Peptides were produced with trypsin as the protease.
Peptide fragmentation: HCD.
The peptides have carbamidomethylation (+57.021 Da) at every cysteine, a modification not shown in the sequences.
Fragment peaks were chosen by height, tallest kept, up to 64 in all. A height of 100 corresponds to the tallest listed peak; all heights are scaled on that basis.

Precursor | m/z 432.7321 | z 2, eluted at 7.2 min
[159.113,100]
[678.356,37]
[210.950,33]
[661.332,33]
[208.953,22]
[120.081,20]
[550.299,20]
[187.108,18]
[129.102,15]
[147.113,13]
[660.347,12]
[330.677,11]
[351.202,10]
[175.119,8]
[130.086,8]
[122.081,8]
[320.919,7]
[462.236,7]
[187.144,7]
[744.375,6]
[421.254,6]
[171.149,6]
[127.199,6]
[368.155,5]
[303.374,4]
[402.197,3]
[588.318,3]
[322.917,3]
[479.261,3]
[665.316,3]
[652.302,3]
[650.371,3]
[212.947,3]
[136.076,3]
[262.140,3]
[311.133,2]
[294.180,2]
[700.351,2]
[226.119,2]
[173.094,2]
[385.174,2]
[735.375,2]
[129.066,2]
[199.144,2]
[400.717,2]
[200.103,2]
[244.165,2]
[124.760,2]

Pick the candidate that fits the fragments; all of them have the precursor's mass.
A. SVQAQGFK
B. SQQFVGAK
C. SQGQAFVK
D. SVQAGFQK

Answer: A, SVQAQGFK. b and y ion matches: 7 for A, 1 for B, 1 for C and 5 for D.

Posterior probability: 0.99
Explained peaks:
  120.081 imm F
  129.102 y1-H2O
  130.086 y1-NH3
  147.113 y1
  159.113 a2
  187.108 b2
  200.103 internal-QA
  294.180 y2
  351.202 y3
  462.236 y4-NH3
  479.261 y4
  550.299 y5
  661.332 y6-NH3
  678.356 y6